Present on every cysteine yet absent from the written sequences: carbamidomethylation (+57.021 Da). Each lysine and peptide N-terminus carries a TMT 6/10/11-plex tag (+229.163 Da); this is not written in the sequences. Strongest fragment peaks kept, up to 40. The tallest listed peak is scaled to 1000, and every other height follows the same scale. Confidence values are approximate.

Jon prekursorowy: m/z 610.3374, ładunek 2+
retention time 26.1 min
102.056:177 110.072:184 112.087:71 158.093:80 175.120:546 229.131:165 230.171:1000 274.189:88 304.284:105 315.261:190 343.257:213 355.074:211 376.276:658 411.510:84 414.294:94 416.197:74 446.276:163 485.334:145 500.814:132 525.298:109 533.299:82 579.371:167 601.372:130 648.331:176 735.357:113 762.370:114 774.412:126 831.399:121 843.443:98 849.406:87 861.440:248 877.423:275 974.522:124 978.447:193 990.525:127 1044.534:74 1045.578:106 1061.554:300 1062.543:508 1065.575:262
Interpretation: LAACESLAR (99%)
PTMs: only the fixed ones
Molecular formula: C48[13C]4H91N14[15N]O16S
Share of listed intensity explained: 50%
Organism: Rattus norvegicus
Residues whose order the peaks leave open: C4-E5
What each peak is:
m/z 102.056: E immonium
m/z 112.087: R-NH3 immonium
m/z 158.093: y1-NH3
m/z 175.120: y1
m/z 229.131: y2-NH3
m/z 230.171: cleaved tag
m/z 315.261: a1
m/z 343.257: b1
m/z 414.294: b2
m/z 446.276: y4
m/z 485.334: b3
m/z 735.357: y6
m/z 774.412: b5
m/z 843.443: b6-H2O
m/z 861.440: b6
m/z 877.423: y8
m/z 974.522: b7
m/z 1045.578: b8

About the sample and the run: Source species: Rattus norvegicus. Experimental condition: material: adenohypophysis; multiplexed conditions: negative control and GnRH (gonadorelin) treated. Protease used: trypsin. Tandem mass spectra were obtained on Q Exactive HF by means of HCD fragmentation.